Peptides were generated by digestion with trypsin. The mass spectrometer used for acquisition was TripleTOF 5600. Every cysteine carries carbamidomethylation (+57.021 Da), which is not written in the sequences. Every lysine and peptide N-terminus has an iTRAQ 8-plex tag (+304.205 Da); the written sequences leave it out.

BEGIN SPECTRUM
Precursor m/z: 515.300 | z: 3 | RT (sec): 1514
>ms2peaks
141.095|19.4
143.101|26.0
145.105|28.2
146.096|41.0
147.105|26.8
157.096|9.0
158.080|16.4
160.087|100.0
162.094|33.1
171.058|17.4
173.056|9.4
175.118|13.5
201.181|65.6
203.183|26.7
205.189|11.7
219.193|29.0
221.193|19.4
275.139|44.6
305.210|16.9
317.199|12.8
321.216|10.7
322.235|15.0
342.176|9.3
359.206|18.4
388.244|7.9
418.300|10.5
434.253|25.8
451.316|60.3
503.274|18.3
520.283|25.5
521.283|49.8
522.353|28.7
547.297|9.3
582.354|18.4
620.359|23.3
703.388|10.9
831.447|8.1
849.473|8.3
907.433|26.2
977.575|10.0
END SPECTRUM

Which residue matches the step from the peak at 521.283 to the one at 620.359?
The interval measures 99.076 and matches valine (V), residue mass 99.068.

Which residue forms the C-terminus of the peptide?
Lysine, symbol K.

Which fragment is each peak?
- y1, 451.316
- y2, 582.354
- b1, 434.253
- b2, 521.283
- b3, 620.359
- b2-H2O, 503.274
- b4-H2O, 703.388
- b5-H2O, 831.447
- intact tag, 305.210

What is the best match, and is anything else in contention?
ESVTQIMK, 0.99

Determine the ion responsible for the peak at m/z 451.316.
The peak at m/z 451.316 comes from y1, that is, the last residue (K), charge 1+.

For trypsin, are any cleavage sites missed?
Zero missed sites.

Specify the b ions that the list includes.
b1, b2 and b3.